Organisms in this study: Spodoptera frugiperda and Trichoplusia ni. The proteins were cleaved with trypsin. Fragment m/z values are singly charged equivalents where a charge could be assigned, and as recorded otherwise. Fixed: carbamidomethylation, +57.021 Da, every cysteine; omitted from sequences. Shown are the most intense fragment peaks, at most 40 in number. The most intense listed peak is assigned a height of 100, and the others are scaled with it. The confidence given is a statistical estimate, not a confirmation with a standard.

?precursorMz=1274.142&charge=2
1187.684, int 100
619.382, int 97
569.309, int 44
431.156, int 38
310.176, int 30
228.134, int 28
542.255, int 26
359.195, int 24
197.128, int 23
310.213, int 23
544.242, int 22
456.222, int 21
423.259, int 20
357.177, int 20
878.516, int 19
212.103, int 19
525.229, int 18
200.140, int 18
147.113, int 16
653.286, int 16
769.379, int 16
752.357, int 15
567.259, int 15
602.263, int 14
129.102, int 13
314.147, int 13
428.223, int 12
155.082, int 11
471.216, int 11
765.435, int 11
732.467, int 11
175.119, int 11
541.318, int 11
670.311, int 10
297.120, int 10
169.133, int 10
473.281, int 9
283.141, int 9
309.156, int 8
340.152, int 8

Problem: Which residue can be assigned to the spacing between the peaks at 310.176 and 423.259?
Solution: The gap amounts to 113.083; the matching residue is leucine or isoleucine (L/I) at residue mass 113.084.

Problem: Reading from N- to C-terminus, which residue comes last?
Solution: K, lysine.

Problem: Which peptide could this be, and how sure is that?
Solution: NLENAQVEM(ox)SVEPPNFLPVIYK
Estimated confidence: 0.99

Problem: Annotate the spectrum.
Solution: [(129.102, "y1-H2O"), (147.113, "y1"), (169.133, "internal-PV-CO"), (197.128, "internal-PV"), (200.140, "a2"), (212.103, "internal-PN"), (228.134, "b2"), (309.156, "internal-PPN"), (310.176, "y2"), (310.213, "internal-LPV"), (314.147, "internal-NAQ"), (340.152, "b3-NH3"), (357.177, "b3"), (423.259, "y3"), (456.222, "internal-PPNF"), (471.216, "b4"), (525.229, "b5-NH3"), (542.255, "b5"), (569.309, "internal-PPNFL"), (619.382, "y5"), (653.286, "b6-NH3"), (670.311, "b6"), (732.467, "y6"), (752.357, "b7-NH3"), (769.379, "b7"), (1187.684, "y10")]